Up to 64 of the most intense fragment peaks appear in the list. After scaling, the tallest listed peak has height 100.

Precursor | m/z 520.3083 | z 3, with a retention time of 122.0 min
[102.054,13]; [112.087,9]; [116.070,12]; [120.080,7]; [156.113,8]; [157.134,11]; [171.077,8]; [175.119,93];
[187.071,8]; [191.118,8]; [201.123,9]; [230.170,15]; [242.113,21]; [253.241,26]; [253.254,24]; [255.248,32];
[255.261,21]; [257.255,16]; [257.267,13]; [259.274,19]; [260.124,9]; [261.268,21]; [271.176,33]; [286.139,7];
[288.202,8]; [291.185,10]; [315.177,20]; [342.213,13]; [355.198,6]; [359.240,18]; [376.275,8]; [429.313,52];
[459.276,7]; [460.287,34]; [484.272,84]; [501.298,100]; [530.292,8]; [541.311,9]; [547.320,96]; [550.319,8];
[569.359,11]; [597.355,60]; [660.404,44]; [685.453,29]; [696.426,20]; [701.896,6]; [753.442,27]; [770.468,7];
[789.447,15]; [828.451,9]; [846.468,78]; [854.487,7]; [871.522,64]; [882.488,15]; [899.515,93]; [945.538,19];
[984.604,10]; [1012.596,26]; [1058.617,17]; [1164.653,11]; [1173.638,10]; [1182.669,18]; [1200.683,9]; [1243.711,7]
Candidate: (tmt)-RDIVGELSTALR 99%
Formula: C64[13C]4H120N19[15N]O21 | Bond coverage: 11 of 11 | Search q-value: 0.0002 | Taxon: Mytilus galloprovincialis | Precursor neutral mass: 1557.903 Da | Order taken from the database: none
Peak assignments: {"immonium E": 102.054, "immonium R-NH3": 112.087, "y1": 175.119, "int GE": 187.071, "int LS": 201.123, "intact tag": 230.170, "int STA-H2O": 242.113, "int STA": 260.124, "y2-NH3": 271.176, "int VGE": 286.139, "y2": 288.202, "y3-NH3": 342.213, "y3": 359.240, "y4": 460.287, "b2-NH3": 484.272, "b2": 501.298, "y5-NH3": 530.292, "b8-H2O++": 541.311, "y5": 547.320, "b8++": 550.319, "b3-NH3": 597.355, "y6": 660.404, "b4-NH3": 696.426, "b5-NH3": 753.442, "b5": 770.468, "y7": 789.447, "y8-H2O": 828.451, "y8": 846.468, "a6": 871.522, "b6-NH3": 882.488, "b6": 899.515, "y9": 945.538, "a7": 984.604, "b7": 1012.596, "y10": 1058.617, "y11": 1173.638, "b9-H2O": 1182.669, "b9": 1200.683}

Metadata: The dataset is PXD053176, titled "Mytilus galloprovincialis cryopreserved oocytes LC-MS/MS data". The analysed material came from Mytilus galloprovincialis. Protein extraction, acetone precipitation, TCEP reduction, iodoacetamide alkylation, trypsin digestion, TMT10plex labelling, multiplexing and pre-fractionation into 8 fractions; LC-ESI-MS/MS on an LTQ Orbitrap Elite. Recorded for this sample: material: oocytes; multiplexed conditions: seawater control, DMSO 1.5 M, ethylene glycol 1.5 M, each cryoprotectant with flash freezing or monitored slow freezing; fraction: 5. Protease for the digest: trypsin. These spectra were measured on LTQ Orbitrap Elite.